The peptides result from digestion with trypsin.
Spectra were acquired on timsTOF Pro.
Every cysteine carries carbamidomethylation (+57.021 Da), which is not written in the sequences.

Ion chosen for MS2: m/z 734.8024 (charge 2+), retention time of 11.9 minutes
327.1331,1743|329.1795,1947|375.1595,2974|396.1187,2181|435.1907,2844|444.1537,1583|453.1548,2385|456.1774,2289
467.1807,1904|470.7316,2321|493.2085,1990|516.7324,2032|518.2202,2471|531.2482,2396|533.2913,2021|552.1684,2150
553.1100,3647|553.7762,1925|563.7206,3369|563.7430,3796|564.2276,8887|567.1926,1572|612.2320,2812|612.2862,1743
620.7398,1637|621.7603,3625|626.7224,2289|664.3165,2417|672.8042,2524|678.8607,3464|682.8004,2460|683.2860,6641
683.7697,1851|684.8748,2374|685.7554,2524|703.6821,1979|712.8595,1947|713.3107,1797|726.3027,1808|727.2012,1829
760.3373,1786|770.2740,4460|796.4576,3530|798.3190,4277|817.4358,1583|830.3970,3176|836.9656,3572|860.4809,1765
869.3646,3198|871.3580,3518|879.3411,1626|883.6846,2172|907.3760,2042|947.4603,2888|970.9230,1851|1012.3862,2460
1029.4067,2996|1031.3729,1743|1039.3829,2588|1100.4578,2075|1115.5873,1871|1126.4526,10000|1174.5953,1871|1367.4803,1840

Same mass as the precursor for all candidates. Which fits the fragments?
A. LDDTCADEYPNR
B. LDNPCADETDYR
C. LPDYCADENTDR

B, LDNPCADETDYR. Number of matched b and y ions: 1 for A, 8 for B and 1 for C.

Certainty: confident
Fragment matches:
683.2860 y5
798.3190 y6
869.3646 y7
435.1907 y7++
1029.4067 y8
1126.4526 y9
563.7206 y9++
620.7398 y10++
1012.3862 y8-NH3
612.2320 y10-NH3++
726.3027 prec-NH3++
444.1537 internal PCAD